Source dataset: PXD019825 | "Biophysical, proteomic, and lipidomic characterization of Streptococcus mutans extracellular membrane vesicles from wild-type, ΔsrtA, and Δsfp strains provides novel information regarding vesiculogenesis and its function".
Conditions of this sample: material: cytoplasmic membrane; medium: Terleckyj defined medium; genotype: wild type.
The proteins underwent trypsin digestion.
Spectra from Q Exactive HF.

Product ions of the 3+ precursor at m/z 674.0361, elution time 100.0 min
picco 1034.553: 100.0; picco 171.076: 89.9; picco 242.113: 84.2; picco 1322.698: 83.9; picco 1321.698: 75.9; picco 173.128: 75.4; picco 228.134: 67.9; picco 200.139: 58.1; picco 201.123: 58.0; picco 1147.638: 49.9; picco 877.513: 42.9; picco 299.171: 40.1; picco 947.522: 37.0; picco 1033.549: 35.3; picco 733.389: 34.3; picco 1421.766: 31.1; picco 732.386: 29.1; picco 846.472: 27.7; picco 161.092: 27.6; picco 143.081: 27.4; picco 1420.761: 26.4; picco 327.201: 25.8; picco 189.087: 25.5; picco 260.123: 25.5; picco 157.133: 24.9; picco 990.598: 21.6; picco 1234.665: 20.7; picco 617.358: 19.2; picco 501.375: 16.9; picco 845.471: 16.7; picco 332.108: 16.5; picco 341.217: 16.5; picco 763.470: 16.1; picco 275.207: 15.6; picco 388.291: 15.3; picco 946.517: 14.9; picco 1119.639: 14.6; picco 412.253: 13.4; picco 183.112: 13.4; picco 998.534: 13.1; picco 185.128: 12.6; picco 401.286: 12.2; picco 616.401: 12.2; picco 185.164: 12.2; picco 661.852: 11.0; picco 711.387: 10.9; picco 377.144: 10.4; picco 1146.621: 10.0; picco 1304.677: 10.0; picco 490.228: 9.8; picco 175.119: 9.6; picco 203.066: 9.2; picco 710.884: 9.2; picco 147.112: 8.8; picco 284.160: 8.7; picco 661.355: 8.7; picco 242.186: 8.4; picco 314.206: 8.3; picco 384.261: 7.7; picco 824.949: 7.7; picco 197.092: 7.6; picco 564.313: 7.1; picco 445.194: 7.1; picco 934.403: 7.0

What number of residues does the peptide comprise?
18 residues in total.

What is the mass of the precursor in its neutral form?
2019.086 Da; that is (m/z − 1.00728) times 3.

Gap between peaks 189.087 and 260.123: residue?
That is a gap of 71.036, so it matches alanine (A) (residue mass 71.037).

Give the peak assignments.
m/z 147.112: y1 +K
m/z 275.207: y2 +K
m/z 388.291: y3 +L
m/z 501.375: y4 +I
m/z 616.401: y5 +D
m/z 763.470: y6 +F
m/z 877.513: y7 +N
m/z 990.598: y8 +I
m/z 1119.639: y9 +E
m/z 1234.665: y10 +D
m/z 1321.698: y11 +S
m/z 661.355: y11^2
m/z 1420.761: y12 +V
m/z 710.884: y12^2
m/z 189.087: b2 +ST
m/z 260.123: b3 +A
m/z 1304.677: y11-17
m/z 171.076: b2-18
m/z 242.113: b3-18
m/z 161.092: a2
m/z 299.171: int AIN
m/z 327.201: int NLV
m/z 332.108: int SDE
m/z 341.217: int INL
m/z 377.144: int NFD
m/z 412.253: int AINL
m/z 445.194: int SDEI
m/z 490.228: int INFD
m/z 661.852: y11^2 isotope
m/z 711.387: y12^2 isotope
m/z 1322.698: y11 isotope
m/z 1421.766: y12 isotope

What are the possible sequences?
STAINLVSDEINFDILKK (confidence 0.99)
Further peaks fit a co-eluting peptide: SIISTIDTDLLR/2 at m/z 673.88, with y1 175.119, b2 201.123, b3 314.206, y3 401.286, y5 617.358, y6 732.386, y7 845.471, y8 946.517, y9 1033.549